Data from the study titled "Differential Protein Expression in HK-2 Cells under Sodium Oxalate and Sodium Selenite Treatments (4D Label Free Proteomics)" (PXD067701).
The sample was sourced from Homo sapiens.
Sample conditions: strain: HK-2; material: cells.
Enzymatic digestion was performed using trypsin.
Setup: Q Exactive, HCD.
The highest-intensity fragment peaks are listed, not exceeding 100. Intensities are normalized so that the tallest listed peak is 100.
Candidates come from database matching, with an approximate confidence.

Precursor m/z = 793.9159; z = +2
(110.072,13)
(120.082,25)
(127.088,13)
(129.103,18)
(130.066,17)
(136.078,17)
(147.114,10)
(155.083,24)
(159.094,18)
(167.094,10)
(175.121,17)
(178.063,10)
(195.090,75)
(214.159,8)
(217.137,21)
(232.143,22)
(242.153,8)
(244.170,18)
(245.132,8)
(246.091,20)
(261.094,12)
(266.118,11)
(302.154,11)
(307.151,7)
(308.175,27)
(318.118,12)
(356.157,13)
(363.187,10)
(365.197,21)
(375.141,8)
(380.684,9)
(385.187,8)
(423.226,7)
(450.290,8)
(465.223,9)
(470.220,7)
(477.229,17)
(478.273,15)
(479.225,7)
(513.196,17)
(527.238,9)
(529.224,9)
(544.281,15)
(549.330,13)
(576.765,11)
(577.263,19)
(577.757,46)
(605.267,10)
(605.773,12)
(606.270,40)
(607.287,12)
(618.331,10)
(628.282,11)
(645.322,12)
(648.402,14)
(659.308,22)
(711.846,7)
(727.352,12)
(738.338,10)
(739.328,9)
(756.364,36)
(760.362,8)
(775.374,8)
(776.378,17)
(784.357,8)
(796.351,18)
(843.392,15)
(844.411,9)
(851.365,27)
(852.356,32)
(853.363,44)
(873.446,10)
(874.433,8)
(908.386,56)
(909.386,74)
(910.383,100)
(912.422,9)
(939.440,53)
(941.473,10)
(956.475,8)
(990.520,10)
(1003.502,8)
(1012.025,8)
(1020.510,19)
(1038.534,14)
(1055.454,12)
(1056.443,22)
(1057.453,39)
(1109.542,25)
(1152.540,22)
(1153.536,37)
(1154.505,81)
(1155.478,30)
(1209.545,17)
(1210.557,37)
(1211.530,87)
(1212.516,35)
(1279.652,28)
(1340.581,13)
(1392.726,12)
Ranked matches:
  GHIGIAVPDVYSAC[Carbamidomethyl]K, very strong
Modifications: carbamidomethylation on C14
Chemical formula: C70H111N19O21S
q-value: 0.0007
Source protein: Lactoylglutathione lyase (GLO1, Q04760)
Termini: one end was not made by the enzyme
Annotation: 110.072 [immonium H], 129.103 [y1-H2O], 136.078 [immonium Y], 147.114 [y1], 167.094 [a2], 195.090 [b2], 308.175 [b3], 365.197 [b4], 470.220 [y8 2+], 628.282 [y5], 727.352 [y6], 939.440 [y8], 1109.542 [y10], 1279.652 [y12], 1392.726 [y13]